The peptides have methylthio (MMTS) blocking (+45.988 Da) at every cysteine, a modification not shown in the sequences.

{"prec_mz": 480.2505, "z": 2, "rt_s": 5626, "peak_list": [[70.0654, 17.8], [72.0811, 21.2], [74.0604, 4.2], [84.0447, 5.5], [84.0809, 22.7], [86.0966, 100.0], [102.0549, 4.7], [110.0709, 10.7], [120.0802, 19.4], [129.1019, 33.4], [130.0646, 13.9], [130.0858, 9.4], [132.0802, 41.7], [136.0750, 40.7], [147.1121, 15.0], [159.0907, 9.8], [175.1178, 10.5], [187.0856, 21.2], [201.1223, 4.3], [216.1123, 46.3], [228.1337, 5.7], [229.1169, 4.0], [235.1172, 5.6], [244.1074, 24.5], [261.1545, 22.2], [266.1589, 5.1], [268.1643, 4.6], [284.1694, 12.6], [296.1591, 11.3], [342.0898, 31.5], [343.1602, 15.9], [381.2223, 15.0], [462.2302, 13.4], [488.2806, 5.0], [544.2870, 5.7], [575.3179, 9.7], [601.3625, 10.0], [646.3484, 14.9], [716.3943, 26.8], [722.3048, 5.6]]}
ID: GWDLNINK, probability 0.99
PTMs: none
Calculated mass: 958.4872 Da
Intensity explained: 49%
Stretches of unproven order: G1-W2, N5-I6
Fragment assignments: 84.08 [imm. K-NH3], 86.10 [imm. L/I], 129.10 [y1-H2O], 130.09 [y1-NH3], 147.11 [y1], 159.09 [imm. W], 216.11 [a2], 244.11 [b2], 261.15 [y2], 343.16 [int. DLN], 488.28 [y4], 601.36 [y5], 716.39 [y6]

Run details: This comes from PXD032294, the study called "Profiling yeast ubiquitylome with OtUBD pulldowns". Organism: Saccharomyces cerevisiae. Conditions of this sample: material: whole cell lysate, affinity pulldown eluate; medium: YPD; time: mid-exponential phase. The protease used was trypsin. What were the spectra measured on? Q Exactive.